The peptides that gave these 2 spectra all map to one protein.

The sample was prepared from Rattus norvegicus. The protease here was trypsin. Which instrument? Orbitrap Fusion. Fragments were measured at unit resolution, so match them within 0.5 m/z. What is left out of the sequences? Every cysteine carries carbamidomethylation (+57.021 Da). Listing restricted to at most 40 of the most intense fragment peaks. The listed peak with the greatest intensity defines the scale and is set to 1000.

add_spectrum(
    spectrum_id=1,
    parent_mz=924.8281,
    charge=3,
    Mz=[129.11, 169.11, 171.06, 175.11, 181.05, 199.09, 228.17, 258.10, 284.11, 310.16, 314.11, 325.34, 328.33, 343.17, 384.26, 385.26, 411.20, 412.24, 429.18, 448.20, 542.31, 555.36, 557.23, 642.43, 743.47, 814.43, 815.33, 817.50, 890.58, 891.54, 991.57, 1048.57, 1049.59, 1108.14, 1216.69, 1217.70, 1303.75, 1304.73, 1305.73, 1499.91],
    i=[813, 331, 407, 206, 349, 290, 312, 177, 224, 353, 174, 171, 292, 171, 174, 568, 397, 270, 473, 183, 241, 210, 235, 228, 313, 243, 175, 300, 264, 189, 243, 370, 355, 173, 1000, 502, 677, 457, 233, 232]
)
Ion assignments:
y1 +R: 175.11
y3 +PL: 385.26
y5 +AV: 555.36
y6 +S: 642.43
y7 +T: 743.47
y8 +F: 890.58
y9 +T: 991.57
y10 +G: 1048.57
y12 +PA: 1216.69
y13 +S: 1303.75
y15 +PV: 1499.91
y16^2 +K: 814.43
b2 +PT: 199.09
b3 +E: 328.33
b4 +T: 429.18
b5 +L: 542.31
b2-H2O: 181.05
b3-H2O: 310.16
b4-H2O: 411.20
a2: 171.06
y12+i: 1217.70
y13+i: 1304.73
Plausible peptides:
1. PTETLQTGSMVKPVSPAGTFTSAVPLR (confidence 99%)

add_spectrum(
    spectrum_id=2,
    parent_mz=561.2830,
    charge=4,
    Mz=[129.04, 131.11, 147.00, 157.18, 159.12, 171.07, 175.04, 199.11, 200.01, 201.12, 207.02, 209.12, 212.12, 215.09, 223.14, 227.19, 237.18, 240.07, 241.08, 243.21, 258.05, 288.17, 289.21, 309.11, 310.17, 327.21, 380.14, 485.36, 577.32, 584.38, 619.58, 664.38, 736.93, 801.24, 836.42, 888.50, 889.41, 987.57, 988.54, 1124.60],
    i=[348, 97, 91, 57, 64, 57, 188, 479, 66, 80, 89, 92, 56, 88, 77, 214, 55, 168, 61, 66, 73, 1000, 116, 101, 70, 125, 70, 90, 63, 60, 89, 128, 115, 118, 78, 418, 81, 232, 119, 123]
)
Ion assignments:
y1 +R: 175.04
y2 +I: 288.17
y5 +SSD: 577.32
y6 +S: 664.38
y8 +SH: 888.50
y9 +V: 987.57
y10 +H: 1124.60
y15^2: 836.42
b2 +LL: 227.19
y1-H2O: 157.18
b2-H2O: 209.12
a2: 199.11
y11^2 or b11-H2O^2: 619.58
y14^2 or y7: 801.24
y8+i: 889.41
Plausible peptides:
1. LLEQSAESFLHVSHSSSDIR (confidence 99%)

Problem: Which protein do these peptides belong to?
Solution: Protein FAM110B (Fam110b, Q5BJX5).

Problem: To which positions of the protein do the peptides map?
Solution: PTETLQTGSMVKPVSPAGTFTSAVPLR (2-28), LLEQSAESFLHVSHSSSDIR (184-203).

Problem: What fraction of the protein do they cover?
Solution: Together they cover 47 out of 366 residues (13%).